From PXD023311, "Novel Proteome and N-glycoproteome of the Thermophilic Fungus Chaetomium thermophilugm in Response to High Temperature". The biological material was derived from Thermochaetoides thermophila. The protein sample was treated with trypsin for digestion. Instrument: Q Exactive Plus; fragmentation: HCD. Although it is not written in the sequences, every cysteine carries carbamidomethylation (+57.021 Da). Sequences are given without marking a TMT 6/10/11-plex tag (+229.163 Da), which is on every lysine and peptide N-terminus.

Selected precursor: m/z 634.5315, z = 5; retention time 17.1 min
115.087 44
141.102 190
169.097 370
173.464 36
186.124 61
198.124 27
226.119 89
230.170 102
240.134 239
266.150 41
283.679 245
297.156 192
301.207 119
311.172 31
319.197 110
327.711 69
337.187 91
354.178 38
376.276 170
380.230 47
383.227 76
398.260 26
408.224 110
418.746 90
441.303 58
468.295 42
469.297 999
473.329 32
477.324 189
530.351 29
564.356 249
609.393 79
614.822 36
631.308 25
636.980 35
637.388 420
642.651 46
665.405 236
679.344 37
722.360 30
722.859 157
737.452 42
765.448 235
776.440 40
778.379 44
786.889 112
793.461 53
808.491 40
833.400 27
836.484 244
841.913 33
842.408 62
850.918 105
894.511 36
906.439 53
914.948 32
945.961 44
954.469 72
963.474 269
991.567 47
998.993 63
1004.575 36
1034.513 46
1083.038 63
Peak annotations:
ion	m/z
y1 +K	376.276
y2 +T	477.324
y3 +S	564.356
y4 +T	665.405
y5 +Q	793.461
y6 +T	894.511
y7 +P	991.567
y10²⁺ +E(na)NT	679.344
y11²⁺ +S	722.859
y12²⁺ +Q	786.889
y13²⁺ +Q	850.918
y14²⁺ +Q	914.948
y15²⁺ +P	963.474
y16²⁺ +A	998.993
y17²⁺ +A	1034.513
y18²⁺ +P	1083.038
b1 +A	301.207
b2 +P	398.260
b3 +A	469.297
b5 +PA	637.388
b6 +Q	765.448
b7 +A	836.484
b9 +PA	1004.575
y5-NH3	776.440
y12-NH3²⁺	778.379
y13-H2O²⁺	841.913
y13-NH3²⁺	842.408
y14-NH3²⁺	906.439
y15-H2O²⁺	954.469
a3	441.303
a5	609.393
a6	737.452
a7	808.491
internal PA-CO	141.102
internal PA	169.097
internal PQ-CO	198.124
internal PQ	226.119
internal APA	240.134
internal PAP	266.150
internal PAQ	297.156
internal APAA	311.172
internal PAPA	337.187
internal PQQ	354.178
internal PAPAA	408.224
tag ion	230.170
Peptide: APAPAQAPAPAAPQQQSENTPTQTSTK plus a sodium ion in place of a proton (+21.982 Da), site not determined - 0.90
Measured neutral mass: 3167.621 Da